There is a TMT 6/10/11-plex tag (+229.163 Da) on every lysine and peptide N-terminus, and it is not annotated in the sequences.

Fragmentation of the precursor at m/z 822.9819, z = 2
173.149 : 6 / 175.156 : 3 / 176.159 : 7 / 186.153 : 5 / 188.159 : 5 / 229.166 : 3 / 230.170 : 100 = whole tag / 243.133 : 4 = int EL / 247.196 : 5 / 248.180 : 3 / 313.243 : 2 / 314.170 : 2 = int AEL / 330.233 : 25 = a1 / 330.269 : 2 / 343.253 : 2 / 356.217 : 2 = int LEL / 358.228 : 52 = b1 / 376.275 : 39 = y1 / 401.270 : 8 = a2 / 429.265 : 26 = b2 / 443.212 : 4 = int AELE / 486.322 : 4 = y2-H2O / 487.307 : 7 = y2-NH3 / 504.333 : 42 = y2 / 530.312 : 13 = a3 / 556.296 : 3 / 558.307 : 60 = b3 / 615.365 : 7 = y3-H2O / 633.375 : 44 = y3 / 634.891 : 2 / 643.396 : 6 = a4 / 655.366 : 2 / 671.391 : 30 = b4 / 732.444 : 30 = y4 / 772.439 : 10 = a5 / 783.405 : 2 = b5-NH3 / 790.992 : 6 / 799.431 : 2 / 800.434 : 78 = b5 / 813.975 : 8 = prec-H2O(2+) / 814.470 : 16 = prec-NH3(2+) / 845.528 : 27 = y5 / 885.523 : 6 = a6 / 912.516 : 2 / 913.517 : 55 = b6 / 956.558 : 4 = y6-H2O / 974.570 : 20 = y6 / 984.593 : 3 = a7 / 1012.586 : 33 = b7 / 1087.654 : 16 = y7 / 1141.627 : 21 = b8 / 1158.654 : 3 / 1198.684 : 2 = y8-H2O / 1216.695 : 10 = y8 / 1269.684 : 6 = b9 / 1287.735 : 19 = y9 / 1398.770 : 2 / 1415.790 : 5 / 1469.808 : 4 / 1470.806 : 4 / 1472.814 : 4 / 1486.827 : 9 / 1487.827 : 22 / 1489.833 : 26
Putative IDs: {"QAELELVEQK": "high"}
Modified residues: only the fixed ones | Calculated mass: 1643.9500 Da | Intensity explained: 86% | Cleavages seen: 9 of 9 | Protein match: Presequence protease, mitochondrial (CG3107, Q9V9E3) | Residues: 541-550 | Neutral mass: 1643.949 Da

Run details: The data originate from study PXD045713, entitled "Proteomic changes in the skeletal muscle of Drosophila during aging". This sample is of Drosophila melanogaster origin. The sample: run type: fraction series; strain: w1118; material: thorax (skeletal muscle), male; mixed conditions: age 1 week and 8 weeks; fraction: 5. Peptides were generated by digestion with trypsin. Fragment spectra were generated by HCD and measured on Orbitrap Fusion.